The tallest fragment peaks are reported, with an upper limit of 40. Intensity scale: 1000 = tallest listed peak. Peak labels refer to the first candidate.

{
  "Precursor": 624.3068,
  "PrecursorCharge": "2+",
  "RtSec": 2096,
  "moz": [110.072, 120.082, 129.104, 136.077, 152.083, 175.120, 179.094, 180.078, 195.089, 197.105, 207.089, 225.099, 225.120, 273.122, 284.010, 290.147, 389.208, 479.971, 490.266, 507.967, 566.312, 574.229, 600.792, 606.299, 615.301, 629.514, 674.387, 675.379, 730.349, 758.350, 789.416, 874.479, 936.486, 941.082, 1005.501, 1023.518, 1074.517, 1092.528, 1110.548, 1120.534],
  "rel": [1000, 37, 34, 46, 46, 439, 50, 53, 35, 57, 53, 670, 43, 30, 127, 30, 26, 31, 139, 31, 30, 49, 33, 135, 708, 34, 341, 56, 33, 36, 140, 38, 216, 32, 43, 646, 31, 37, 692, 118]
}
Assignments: 175.120 [y1], 290.147 [y2], 490.266 [y4], 674.387 [y6], 789.416 [y7], 936.486 [y8], 1023.518 [y9], 1110.548 [y10], 225.099 [b2], 574.229 [b5], 758.350 [b7], 273.122 [y2-NH3], 1005.501 [y9-H2O], 1092.528 [y10-H2O], 207.089 [b2-H2O], 197.105 [a2], 615.301 [precursor-H2O^2], 110.072 [imm H], 120.082 [imm F]
Peptide matches: {"HSSFDAITVDR": "99%"}
Molecular formula: C53H82N16O19 | Monoisotopic mass: 1246.5942 Da | Precursor mass error: +3.9 ppm | Protein's organism: Homo sapiens | Residues whose order the peaks leave open: A6-I7, T8-V9

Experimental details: Sample: Homo sapiens. Peptide fragmentation: HCD.